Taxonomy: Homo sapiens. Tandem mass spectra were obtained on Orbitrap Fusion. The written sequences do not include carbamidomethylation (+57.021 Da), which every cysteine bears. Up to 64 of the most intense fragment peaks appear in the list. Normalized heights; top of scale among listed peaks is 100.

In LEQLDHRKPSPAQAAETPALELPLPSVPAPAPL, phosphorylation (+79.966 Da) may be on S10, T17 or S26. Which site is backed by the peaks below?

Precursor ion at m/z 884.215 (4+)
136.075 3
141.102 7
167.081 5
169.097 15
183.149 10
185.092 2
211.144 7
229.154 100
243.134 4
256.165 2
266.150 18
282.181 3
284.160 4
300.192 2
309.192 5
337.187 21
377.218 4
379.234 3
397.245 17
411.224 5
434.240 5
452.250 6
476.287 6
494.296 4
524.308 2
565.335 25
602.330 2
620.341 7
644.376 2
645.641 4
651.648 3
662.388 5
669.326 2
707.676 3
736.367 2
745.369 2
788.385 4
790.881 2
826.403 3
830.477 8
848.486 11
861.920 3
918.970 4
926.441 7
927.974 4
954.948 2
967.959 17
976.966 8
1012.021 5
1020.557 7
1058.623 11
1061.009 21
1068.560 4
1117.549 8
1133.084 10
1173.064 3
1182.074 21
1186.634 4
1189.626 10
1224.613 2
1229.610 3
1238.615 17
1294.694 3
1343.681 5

S10 carries the modification: LEQLDHRKPS(ph)PAQAAETPALELPLPSVPAPAPL. Judged by b(14)(2+) at 826.403, b(15)(2+) at 861.920 and b(16)(2+) at 926.441, the fit is to S10 and not to T17. Putting the modification on S10 matches y(11) at 1058.623, b(19)(2+) at 1061.009 and b(21)(2+) at 1182.074; putting it on S26 does not.

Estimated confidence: high, 99%
Fragment matches: 141.102 [int. PA-CO], 167.081 [int. PS-H2O], 169.097 [int. PA], 185.092 [int. PS], 211.144 [y(2)-H2O], 229.154 [y(2)], 243.134 [b(2)], 266.150 [int. PAP], 282.181 [y(3)-H2O], 284.160 [int. PSV], 300.192 [y(3)], 337.187 [int. PAPA], 379.234 [y(4)-H2O], 397.245 [y(4)], 411.224 [int. PALE], 434.240 [int. PAPAP], 452.250 [int. PSVPA], 494.296 [int. PLPSV], 524.308 [int. PALEL], 565.335 [y(6)], 651.648 [b(17)(3+)], 707.676 [b(19)(3+)], 736.367 [b(6)], 745.369 [b(20)(3+)], 788.385 [b(21)(3+)], 790.881 [b(13)(2+)], 826.403 [b(14)(2+)], 830.477 [y(9)-H2O], 848.486 [y(9)], 861.920 [b(15)(2+)], 926.441 [b(16)(2+)], 927.974 [b(17)-H3PO4(2+)], 967.959 [b(17)-H2O(2+)], 976.966 [b(17)(2+)], 1012.021 [b(19)-H3PO4(2+)], 1020.557 [b(8)], 1058.623 [y(11)], 1061.009 [b(19)(2+)], 1068.560 [b(20)-H3PO4(2+)], 1117.549 [b(20)(2+)], 1133.084 [b(21)-H3PO4(2+)], 1173.064 [b(21)-H2O(2+)], 1182.074 [b(21)(2+)], 1186.634 [b(10)-H3PO4], 1189.626 [b(22)-H3PO4(2+)], 1229.610 [b(22)-H2O(2+)], 1238.615 [b(22)(2+)], 1294.694 [b(24)-H3PO4(2+)], 1343.681 [b(24)(2+)]